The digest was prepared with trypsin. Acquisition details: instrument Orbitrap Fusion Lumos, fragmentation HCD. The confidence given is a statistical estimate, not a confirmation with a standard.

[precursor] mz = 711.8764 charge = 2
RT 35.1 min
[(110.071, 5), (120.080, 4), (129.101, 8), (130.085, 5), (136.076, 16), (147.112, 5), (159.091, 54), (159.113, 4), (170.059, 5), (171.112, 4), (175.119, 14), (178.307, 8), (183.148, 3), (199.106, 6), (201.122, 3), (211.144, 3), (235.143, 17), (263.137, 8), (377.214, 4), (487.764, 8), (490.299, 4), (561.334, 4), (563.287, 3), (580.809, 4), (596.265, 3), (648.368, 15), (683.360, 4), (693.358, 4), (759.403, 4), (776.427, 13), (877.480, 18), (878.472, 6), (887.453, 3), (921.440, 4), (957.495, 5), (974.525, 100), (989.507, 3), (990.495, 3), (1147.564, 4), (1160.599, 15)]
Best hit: VYWPTQSALTTR (90%)
Modified residues: none
Formula: C65H99N17O19
Theoretical neutral mass: 1421.7303 Da
Precursor mass error: +5.6 ppm
Share of listed intensity explained: 78%
Residues whose order the peaks leave open: V1-Y2
Labelled peaks: 974.525 -> y(9), 159.091 -> imm(W), 877.480 -> y(8), 235.143 -> a(2), 136.076 -> imm(Y), 1160.599 -> y(10), 648.368 -> y(6), 175.119 -> y(1), 776.427 -> y(7), 263.137 -> b(2), 487.764 -> y(9)++, 199.106 -> internal-PT, 957.495 -> y(9)-NH3, 580.809 -> y(10)++, 759.403 -> y(7)-NH3, 561.334 -> y(5), 490.299 -> y(4), 1147.564 -> b(10), 171.112 -> internal-PT-CO, 377.214 -> y(3)